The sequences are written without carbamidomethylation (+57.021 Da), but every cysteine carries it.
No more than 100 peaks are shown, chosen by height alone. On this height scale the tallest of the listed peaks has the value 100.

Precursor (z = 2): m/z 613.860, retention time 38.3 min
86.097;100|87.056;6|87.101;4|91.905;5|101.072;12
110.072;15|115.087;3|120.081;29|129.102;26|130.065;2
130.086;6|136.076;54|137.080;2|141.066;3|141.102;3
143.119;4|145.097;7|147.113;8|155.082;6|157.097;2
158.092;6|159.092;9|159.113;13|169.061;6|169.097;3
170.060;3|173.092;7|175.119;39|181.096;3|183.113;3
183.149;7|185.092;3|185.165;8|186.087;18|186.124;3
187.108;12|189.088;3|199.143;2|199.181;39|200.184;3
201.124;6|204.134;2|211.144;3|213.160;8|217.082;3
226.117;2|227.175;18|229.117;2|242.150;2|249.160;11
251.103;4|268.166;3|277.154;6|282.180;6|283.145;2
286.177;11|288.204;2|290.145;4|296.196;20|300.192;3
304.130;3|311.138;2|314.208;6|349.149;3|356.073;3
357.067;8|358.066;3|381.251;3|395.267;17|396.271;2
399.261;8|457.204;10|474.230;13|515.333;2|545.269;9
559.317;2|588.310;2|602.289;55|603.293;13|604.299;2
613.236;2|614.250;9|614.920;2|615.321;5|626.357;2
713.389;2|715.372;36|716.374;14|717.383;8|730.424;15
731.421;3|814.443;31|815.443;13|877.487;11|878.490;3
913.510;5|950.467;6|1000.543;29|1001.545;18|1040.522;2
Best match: LISVVLGAPSDR, probability 0.99
Modifications: none; Monoisotopic mass: 1225.7030 Da; Intensity explained: 62%; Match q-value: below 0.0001; Order not fixed by the main ion series: P9-S10
Explained peaks: 86.097 = L/I immonium; 87.101 = L/I immonium M+1; 141.102 = internal AP-CO; 157.097 = internal PS-CO; 158.092 = y1-NH3; 159.113 = internal SV-CO; 169.097 = internal AP; 175.119 = y1; 183.113 = internal IS-H2O; 185.092 = internal PS; 185.165 = internal VL-CO; 187.108 = internal SV; 199.143 = internal VV; 199.181 = a2; 200.184 = a2 M+1; 201.124 = internal IS; 213.160 = internal VL; 226.117 = internal GAP; 227.175 = b2; 242.150 = internal LGA; 268.166 = internal SVV-H2O; 282.180 = internal ISV-H2O; 286.177 = internal SVV; 290.145 = y2; 296.196 = b3-H2O; 300.192 = internal ISV; 314.208 = b3; 395.267 = b4-H2O; 396.271 = b4-H2O M+1; 399.261 = internal ISVV; 457.204 = y4-NH3; 474.230 = y4; 545.269 = y5; 602.289 = y6; 603.293 = y6 M+1; 604.299 = y6 M+2; 715.372 = y7; 716.374 = y7 M+1; 717.383 = y7 M+2; 814.443 = y8; 815.443 = y8 M+1; 913.510 = y9; 1000.543 = y10; 1001.545 = y10 M+1

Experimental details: Enzyme used for proteolysis: trypsin. The instrument in this experiment was Q Exactive HF; ions were fragmented by HCD.